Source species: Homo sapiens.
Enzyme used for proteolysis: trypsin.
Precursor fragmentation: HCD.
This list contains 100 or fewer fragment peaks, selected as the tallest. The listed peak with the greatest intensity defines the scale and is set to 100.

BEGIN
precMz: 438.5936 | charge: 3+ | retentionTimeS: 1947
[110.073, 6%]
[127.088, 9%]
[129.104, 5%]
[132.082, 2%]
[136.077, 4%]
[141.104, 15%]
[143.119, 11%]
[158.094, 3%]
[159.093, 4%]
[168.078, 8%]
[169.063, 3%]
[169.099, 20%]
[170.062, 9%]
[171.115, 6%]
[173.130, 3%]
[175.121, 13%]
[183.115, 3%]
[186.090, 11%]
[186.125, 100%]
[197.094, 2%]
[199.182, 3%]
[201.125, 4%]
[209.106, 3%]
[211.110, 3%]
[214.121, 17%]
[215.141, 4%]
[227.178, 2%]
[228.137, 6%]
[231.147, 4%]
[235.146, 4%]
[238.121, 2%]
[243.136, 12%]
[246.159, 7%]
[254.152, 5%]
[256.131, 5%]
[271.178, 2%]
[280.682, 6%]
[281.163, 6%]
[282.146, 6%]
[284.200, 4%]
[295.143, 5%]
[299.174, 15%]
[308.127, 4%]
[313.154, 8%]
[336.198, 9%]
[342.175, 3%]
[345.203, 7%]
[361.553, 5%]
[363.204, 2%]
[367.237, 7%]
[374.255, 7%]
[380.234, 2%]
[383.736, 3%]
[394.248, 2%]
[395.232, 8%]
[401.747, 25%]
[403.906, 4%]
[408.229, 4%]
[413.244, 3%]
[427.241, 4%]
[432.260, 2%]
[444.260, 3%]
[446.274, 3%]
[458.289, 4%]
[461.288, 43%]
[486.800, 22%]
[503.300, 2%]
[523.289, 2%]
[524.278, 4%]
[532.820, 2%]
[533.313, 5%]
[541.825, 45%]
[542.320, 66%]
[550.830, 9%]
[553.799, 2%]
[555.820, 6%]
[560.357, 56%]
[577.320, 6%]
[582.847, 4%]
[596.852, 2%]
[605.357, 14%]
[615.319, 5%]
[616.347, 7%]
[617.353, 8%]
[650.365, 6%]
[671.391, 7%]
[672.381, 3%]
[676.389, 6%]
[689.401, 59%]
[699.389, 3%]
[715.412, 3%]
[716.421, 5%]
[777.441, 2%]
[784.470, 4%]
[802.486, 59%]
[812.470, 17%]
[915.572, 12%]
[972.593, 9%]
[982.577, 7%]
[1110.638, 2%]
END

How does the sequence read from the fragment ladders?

Precursor m/z 438.5936 at 3+ works out to 1312.759 Da neutral mass.

We read the y series from the C-terminus, starting from water plus a proton (19.018):
y1 175.121: +156.103 = R
y2 246.159: +71.038 = A
y3 374.255: +128.096 = K
y4 461.288: +87.033 = S
y5 560.357: +99.069 = V
y6 689.401: +129.044 = E
y7 802.486: +113.085 = L/I
y8 915.572: +113.086 = L/I
y9 972.593: +57.021 = G
Spacing between the final y ion and MH+: 341.17 = an unread stretch

Putting the steps together: <gap 341.17>GLLEVSKAR. This is not a full sequence. Read L as L or I.

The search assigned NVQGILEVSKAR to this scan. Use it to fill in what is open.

341.17 = NVQ (calculated 341.170)
Whole peptide: calculated 1312.746 Da, measured 1312.759.

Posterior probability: 0.99
Fragment annotation:
internal GI-CO 143.119
y_1-NH3+ 158.094
internal GI 171.115
y_1+ 175.121
internal QG 186.090
a_2+ 186.125
b_2-NH3+ 197.094
internal IL-CO 199.182
b_2+ 214.121
internal LE-CO 215.141
internal IL 227.178
internal VQ 228.137
y_4++ 231.147
internal LE 243.136
y_2+ 246.159
y_5++ 280.682
internal GIL 284.200
internal QGI 299.174
y_6-H2O++ 336.198
y_6++ 345.203
y_3+ 374.255
y_7++ 401.747
internal GILE 413.244
y_4-NH3+ 444.260
y_8++ 458.289
y_4+ 461.288
y_9++ 486.800
y_10-H2O++ 541.825
y_10-NH3++ 542.320
y_10++ 550.830
y_5+ 560.357
y_6-H2O+ 671.391
y_6-NH3+ 672.381
y_6+ 689.401
y_7-H2O+ 784.470
y_7+ 802.486
y_8+ 915.572
y_9+ 972.593